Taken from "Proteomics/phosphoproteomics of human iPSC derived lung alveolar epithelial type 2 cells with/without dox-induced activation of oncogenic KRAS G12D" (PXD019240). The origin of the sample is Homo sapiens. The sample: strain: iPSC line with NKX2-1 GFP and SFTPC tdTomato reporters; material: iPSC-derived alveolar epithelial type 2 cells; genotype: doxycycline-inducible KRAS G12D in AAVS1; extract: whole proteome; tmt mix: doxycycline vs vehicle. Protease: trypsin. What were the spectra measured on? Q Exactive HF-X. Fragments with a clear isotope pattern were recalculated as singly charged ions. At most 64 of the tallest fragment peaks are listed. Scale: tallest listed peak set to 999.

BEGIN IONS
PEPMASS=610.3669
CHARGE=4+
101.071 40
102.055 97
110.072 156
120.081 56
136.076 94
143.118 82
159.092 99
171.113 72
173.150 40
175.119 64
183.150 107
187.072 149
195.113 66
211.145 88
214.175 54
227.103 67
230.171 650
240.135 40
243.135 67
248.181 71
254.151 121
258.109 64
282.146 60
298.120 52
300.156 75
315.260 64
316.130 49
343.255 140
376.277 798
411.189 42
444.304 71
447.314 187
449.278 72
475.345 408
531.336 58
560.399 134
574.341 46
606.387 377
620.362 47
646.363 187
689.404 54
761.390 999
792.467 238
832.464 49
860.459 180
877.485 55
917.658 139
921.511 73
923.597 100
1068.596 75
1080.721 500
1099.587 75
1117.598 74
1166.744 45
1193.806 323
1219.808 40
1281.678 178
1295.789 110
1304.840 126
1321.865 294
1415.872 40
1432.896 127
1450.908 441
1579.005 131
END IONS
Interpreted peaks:
376.277 y1
447.314 y2
560.399 y3
917.658 y4
1080.721 y5
1193.806 y6
1321.865 y7
1450.908 y8
1117.598 b8
1304.840 y7-NH3
1432.896 y8-H2O
1099.587 b8-H2O
258.109 internal-EQ
101.071 Imm-Q
102.055 Imm-E
136.076 Imm-Y
230.171 whole tag
Best hit: LTSDDVK[TMT6plex]EQIYK[TMT6plex]LAK[TMT6plex] [99%]
PTMs: a TMT 6/10/11-plex tag on K7, a TMT 6/10/11-plex tag on K12 and a TMT 6/10/11-plex tag on K15 | Chemical formula: C102[13C]12H191N22[15N]3O32 | Calculated mass: 2437.4401 Da | Precursor mass error: -0.6 ppm | Explained intensity: 43% | Bonds covered: 8 of 14 | Protein: Small ribosomal subunit protein uS15 (RPS13, P62277) | Organism: Homo sapiens | Neutral mass: 2437.438 Da